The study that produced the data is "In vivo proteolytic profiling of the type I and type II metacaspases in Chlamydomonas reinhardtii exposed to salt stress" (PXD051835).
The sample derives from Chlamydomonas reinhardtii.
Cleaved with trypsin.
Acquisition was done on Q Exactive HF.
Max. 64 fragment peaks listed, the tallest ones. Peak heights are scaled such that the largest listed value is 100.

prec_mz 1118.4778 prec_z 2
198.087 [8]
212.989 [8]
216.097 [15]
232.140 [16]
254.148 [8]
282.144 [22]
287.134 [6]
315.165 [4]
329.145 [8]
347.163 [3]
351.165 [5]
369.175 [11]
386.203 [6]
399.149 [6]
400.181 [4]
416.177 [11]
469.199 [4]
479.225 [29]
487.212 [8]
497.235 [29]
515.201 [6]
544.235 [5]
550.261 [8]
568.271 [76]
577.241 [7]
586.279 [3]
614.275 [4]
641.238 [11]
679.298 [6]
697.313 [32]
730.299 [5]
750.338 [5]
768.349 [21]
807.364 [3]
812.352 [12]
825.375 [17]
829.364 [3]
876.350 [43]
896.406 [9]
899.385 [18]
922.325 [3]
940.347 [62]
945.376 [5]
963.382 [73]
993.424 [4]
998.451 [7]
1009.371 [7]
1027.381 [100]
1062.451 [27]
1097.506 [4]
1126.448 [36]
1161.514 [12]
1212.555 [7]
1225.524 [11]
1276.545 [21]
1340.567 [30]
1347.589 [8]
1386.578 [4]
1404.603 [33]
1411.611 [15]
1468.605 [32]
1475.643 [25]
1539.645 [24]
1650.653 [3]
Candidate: (-17.03)-QAVSQAEAGADVVSPSDM(+15.99)M(+15.99)DGR
Confidence: confident, 99%
PTMs: cyclisation to pyroglutamate on the N-terminus, oxidation on M18 and oxidation on M19; Mass error: -0.4 ppm; Bonds covered: 15 of 21; Order taken from the database: Q1-V3, P15-D17, G21-R22
Fragment matches: 232.140 (y2) | 347.163 (y3) | 641.238 (y5) | 940.347 (y8) | 1027.381 (y9) | 1126.448 (y10) | 1225.524 (y11) | 1468.605 (y14) | 1539.645 (y15) | 282.144 (b3) | 369.175 (b4) | 497.235 (b5) | 568.271 (b6) | 697.313 (b7) | 768.349 (b8) | 825.375 (b9) | 896.406 (b10) | 577.241 (y5-CH4SO) | 876.350 (y8-CH4SO) | 922.325 (y8-H2O) | 963.382 (y9-CH4SO) | 1009.371 (y9-H2O) | 1062.451 (y10-CH4SO) | 1161.514 (y11-CH4SO) | 1276.545 (y12-CH4SO) | 1347.589 (y13-CH4SO) | 1404.603 (y14-CH4SO) | 1475.643 (y15-CH4SO) | 1650.653 (y16-H2O) | 351.165 (b4-H2O) | 479.225 (b5-H2O) | 550.261 (b6-H2O) | 679.298 (b7-H2O) | 750.338 (b8-H2O) | 807.364 (b9-H2O) | 993.424 (b11-H2O) | 254.148 (a3) | 198.087 (SQ-H2O internal) | 216.097 (SQ internal) | 287.134 (SQA internal) | 315.165 (VSQ internal) | 329.145 (QAE internal) | 386.203 (AVSQ internal) | 400.181 (QAEA internal) | 416.177 (SQAE internal)